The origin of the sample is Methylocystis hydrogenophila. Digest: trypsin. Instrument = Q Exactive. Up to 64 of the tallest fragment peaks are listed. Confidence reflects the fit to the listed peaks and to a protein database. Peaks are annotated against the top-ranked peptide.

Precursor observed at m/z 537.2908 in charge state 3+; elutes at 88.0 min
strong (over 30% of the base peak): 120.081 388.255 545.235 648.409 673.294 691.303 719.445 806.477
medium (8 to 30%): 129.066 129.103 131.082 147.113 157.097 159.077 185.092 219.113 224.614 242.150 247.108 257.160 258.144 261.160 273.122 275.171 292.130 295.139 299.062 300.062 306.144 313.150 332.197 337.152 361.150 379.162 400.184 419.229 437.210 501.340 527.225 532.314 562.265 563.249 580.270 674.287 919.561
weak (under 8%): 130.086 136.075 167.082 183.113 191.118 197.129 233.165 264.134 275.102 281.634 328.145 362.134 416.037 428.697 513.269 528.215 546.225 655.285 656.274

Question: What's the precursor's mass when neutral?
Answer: 1608.851 Da, i.e. (m/z − 1.00728) × 3.

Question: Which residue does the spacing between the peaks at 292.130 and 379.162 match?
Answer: The spacing comes out at 87.032. That corresponds to serine (S), residue mass 87.032.

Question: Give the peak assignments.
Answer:
- imm F, 120.081
- y(1)-H2O, 129.103
- y(1)-NH3, 130.086
- SA-CO internal, 131.082
- imm Y, 136.075
- y(1), 147.113
- SP-CO internal, 157.097
- SA internal, 159.077
- SP-H2O internal, 167.082
- SP internal, 185.092
- AF-CO internal, 191.118
- AF internal, 219.113
- FI-CO internal, 233.165
- QI internal, 242.150
- y(2)-H2O, 257.160
- y(2)-NH3, 258.144
- FI internal, 261.160
- a(2), 264.134
- b(2)-NH3, 275.102
- y(2), 275.171
- b(2), 292.130
- PSQ-H2O internal, 295.139
- SAF internal, 306.144
- PSQ internal, 313.150
- AFI internal, 332.197
- b(3)-H2O, 361.150
- b(3)-NH3, 362.134
- b(3), 379.162
- y(3), 388.255
- SPSQ internal, 400.184
- ISAF internal, 419.229
- y(4), 501.340
- PSQIS internal, 513.269
- b(5)-H2O, 545.235
- b(5)-NH3, 546.225
- b(5), 563.249
- y(5), 648.409
- b(6)-H2O, 673.294
- b(6), 691.303
- y(6), 719.445
- y(7), 806.477
- y(8), 919.561

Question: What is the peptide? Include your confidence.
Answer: QYSPSQISAFILQK
How sure: 99%
Other candidates: n/a

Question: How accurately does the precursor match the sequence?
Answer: The deviation from the calculated m/z of 537.2910 is -0.4 ppm.

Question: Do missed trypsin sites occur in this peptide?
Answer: None present.